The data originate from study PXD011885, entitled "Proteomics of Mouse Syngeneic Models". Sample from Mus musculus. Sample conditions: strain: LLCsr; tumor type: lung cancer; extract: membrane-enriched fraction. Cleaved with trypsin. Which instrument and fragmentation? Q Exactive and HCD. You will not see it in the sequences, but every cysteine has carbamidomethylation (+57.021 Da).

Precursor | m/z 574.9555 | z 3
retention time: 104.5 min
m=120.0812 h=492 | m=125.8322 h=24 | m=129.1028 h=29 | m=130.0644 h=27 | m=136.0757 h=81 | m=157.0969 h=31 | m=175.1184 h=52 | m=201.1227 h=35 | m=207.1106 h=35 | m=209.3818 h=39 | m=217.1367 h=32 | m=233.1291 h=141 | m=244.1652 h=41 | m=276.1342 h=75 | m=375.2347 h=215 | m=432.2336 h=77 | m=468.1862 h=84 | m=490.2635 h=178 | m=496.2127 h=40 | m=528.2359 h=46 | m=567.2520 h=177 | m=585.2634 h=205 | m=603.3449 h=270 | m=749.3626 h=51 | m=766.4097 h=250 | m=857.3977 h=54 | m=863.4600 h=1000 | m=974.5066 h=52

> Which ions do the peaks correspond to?
175.1184  y1 +R
375.2347  y3 +SL
490.2635  y4 +D
603.3449  y5 +L
766.4097  y6 +Y
863.4600  y7 +P
432.2336  y7++
157.0969  b2 +VG
585.2634  b8
496.2127  b7-H2O
567.2520  b8-H2O
129.1028  a2
201.1227  internal SL
276.1342  internal FQ
120.0812  Imm-F
136.0757  Imm-Y

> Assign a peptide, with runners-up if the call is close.
VGDGAGGAFQPYLDSLR
P(correct): 99%

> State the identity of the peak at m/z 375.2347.
Identity of m/z 375.2347: y3 - the last 3 residues (SLR), charge 1+.